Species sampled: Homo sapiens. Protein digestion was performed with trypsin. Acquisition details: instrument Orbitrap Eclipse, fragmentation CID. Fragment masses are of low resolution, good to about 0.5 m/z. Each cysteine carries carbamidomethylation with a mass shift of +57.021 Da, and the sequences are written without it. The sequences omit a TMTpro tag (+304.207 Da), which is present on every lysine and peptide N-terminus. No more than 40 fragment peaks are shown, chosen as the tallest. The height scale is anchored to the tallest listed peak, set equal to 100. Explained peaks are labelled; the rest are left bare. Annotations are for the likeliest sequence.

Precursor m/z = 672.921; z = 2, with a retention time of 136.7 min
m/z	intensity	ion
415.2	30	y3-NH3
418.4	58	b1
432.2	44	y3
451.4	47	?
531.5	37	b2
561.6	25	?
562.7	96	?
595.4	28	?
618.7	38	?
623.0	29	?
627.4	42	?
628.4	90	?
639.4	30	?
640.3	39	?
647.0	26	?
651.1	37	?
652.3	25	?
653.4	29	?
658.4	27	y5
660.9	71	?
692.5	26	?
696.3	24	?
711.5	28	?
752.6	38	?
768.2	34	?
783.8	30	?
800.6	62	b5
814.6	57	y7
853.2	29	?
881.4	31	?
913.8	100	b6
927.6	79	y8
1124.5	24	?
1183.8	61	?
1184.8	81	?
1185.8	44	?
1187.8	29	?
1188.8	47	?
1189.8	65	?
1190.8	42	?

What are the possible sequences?
LLGVLIPCR - near certain, 99%

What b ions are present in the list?
b1, b2, b5 and b6.